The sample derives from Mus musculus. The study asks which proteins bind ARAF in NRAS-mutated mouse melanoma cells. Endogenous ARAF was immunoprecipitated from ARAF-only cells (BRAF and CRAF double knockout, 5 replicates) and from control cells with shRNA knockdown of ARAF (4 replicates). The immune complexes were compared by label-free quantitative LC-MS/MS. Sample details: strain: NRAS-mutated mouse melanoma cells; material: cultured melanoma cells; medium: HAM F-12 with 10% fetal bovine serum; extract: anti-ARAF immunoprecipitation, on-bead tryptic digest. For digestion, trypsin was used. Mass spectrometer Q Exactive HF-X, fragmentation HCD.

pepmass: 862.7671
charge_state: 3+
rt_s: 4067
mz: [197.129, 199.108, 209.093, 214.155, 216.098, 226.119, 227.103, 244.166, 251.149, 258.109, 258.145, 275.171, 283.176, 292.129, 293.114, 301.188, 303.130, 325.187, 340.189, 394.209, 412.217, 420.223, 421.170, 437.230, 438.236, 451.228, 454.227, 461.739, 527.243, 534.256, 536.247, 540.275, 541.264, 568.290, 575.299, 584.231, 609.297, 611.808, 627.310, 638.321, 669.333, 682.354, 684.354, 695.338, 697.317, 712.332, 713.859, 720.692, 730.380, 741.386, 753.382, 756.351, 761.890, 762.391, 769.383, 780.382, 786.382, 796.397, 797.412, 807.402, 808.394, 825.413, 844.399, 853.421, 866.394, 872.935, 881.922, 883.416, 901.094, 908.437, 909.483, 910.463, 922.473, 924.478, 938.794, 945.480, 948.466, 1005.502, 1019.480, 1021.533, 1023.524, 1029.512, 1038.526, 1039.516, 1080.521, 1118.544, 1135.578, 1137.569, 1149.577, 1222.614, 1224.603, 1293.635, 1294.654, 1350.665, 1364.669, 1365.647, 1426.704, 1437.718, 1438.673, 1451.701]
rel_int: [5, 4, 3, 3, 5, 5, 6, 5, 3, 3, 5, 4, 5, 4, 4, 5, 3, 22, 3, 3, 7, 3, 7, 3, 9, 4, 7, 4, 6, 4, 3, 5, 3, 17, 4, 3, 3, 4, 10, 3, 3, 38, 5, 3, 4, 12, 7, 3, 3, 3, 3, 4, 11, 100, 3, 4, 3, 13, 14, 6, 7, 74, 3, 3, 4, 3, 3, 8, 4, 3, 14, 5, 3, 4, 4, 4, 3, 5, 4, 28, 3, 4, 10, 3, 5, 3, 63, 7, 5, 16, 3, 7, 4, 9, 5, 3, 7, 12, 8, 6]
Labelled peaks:
275.17,y2 +QK
438.24,y3 +Y
682.35,y5 +PF
796.40,y6 +N
909.48,y7 +L
1038.53,y8 +E
1135.58,y9 +P
568.29,y9 2+
1222.61,y10 +S
611.81,y10 2+
1350.67,y12 +GA
1437.72,y13 +S
420.22,b3 +KYQ
712.33,b5 +EY
825.41,b6 +I
922.47,b7 +P
461.74,b7 2+
1021.53,b8 +V
1149.58,b9 +Q
575.30,b9 2+
1293.64,b11 +SG
1364.67,b12 +A
1451.70,b13 +S
258.15,y2-NH3
1118.54,y9-NH3
872.94,y16-NH3 2+
807.40,b6-H2O
808.39,b6-NH3
638.32,b11-H2O 2+
197.13,int PV
199.11,int PE-CO
209.09,int PE-H2O
216.10,int QS
227.10,int PE
258.11,int QE
292.13,int YQ
293.11,int EY
303.13,int SGAS
325.19,int PVQ
340.19,int PEL
412.22,int PVQS
421.17,int YQE
454.23,int PELN
534.26,int QEYI
536.25,int PFYQ
540.28,int PVQSGA
584.23,int YQEY
Candidates, best first:
1. KYQEYIPVQSGASPELNPFYQK, 99%
Modifications: none; Molecular formula: C120H176N28O36; Precursor mass error: -0.3 ppm; Cleavages seen: 16 of 21; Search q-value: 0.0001; Organism: Mus musculus; Observed mass: 2585.279 Da